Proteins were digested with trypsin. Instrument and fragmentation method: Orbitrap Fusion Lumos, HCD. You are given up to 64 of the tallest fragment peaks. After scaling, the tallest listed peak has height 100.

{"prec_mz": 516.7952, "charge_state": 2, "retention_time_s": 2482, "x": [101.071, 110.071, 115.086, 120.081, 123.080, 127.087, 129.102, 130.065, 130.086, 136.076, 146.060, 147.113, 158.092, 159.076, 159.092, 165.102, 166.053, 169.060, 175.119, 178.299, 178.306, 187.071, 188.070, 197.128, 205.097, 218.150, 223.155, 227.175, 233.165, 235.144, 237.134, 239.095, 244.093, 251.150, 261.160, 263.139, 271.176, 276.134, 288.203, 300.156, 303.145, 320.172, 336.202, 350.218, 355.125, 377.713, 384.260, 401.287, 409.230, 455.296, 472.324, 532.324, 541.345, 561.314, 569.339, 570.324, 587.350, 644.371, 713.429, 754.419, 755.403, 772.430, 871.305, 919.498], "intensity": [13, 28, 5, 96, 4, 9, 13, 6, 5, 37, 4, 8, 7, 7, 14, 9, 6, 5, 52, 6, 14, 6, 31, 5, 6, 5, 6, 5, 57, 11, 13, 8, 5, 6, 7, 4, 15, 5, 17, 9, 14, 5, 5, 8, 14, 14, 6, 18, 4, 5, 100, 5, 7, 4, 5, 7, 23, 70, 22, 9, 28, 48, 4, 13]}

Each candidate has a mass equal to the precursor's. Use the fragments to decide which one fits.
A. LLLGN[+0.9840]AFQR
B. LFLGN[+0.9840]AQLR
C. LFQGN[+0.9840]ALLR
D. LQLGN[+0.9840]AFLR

The answer is C. Matched b and y ions stand at 3 for A, 5 for B, 9 for C and 3 for D.

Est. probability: 99%
Annotated peaks: Q immonium at 101.071 | F immonium at 120.081 | y(1)-NH3+ at 158.092 | internal N[+0.9840]A-CO at 159.076 | y(1)+ at 175.119 | internal N[+0.9840]A at 187.071 | internal LL at 227.175 | a(2)+ at 233.165 | internal GN[+0.9840]A at 244.093 | b(2)+ at 261.160 | y(2)-NH3+ at 271.176 | internal FQ at 276.134 | y(2)+ at 288.203 | internal N[+0.9840]AL at 300.156 | y(3)-NH3+ at 384.260 | y(3)+ at 401.287 | y(4)-NH3+ at 455.296 | y(4)+ at 472.324 | y(5)-NH3+ at 570.324 | y(5)+ at 587.350 | y(6)+ at 644.371 | y(7)-NH3+ at 755.403 | y(7)+ at 772.430 | y(8)+ at 919.498